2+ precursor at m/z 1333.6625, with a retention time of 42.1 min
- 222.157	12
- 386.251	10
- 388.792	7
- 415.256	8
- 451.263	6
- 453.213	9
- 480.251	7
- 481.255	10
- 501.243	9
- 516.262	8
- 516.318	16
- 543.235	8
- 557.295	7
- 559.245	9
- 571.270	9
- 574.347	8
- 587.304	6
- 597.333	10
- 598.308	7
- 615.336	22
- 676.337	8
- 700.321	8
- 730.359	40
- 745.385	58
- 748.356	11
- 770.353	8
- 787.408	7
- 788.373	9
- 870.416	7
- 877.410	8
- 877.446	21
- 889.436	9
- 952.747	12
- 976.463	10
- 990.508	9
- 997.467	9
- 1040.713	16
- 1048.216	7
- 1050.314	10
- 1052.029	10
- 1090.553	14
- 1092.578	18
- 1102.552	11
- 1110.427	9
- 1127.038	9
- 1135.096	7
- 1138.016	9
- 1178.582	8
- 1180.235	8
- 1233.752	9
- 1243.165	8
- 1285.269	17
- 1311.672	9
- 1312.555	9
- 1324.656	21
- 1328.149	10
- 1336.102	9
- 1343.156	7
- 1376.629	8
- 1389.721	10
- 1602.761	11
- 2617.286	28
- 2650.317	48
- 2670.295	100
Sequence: LAETTVDGTSGGGMVTVTLMGN[Deamidated]GELVR
Conf.: medium, 70%
Explained peaks: 516.318: y4, 745.385: y7, 1090.553: y10, 1389.721: y13, 516.262: b5, 615.336: b6, 730.359: b7, 1376.629: b15, 597.333: b6-H2O, 870.416: b9-H2O, 1324.656: parent-H2O++, 415.256: int(TVTL)

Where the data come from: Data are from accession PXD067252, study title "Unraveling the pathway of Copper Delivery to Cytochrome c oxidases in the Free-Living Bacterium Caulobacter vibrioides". Biological source: Caulobacter vibrioides NA1000. Washed cell pellets lysed by pressure disruption with 0.01% SDS; FASP with DTT/iodoacetamide and overnight trypsin digestion; nanoElute C18 25 cm nano-LC coupled to timsTOF Pro, DDA-PASEF, Mascot search. Enzyme: trypsin. Instrument = timsTOF Pro.